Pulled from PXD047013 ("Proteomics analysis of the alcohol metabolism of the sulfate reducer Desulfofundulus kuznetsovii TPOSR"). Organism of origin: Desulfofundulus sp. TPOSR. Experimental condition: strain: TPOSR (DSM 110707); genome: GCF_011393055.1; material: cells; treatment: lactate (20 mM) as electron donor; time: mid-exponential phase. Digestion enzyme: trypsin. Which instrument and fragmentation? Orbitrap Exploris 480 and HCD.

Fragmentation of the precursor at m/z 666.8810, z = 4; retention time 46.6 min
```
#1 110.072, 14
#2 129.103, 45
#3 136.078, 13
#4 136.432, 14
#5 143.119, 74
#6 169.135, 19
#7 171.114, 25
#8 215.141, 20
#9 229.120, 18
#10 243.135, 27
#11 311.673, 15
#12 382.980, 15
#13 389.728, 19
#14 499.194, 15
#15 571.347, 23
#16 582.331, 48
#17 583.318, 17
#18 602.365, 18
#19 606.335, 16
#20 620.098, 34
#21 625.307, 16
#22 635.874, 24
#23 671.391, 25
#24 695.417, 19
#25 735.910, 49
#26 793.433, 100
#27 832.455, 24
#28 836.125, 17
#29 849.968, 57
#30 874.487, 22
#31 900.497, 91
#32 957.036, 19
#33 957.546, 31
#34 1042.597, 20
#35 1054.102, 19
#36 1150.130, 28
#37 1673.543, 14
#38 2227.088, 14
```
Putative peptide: GLPVNTGILTLDEAEAELKKLAPSGK (90%)
Molecular formula: C118H202N30O39 | Error: +7.6 ppm | Explained intensity: 63% | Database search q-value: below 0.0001 | Protein: Energy-coupling factor transporter ATP-binding protein EcfA2 (SAMN02745219_01695, A0A1M6GAQ0) | Location: 257-282 | Neutral mass: 2663.495 Da
Peak identities: 793.433 -> y15^2; 900.497 -> y17^2; 143.119 -> a2; 849.968 -> y16^2; 735.910 -> y14^2; 582.331 -> b6; 129.103 -> y1-H2O; 957.546 -> y18^2 13C; 243.135 -> internal EL; 671.391 -> y13^2; 171.114 -> b2; 635.874 -> y12^2; 571.347 -> y11^2; 215.141 -> internal LT; 957.036 -> y18^2; 229.120 -> internal LD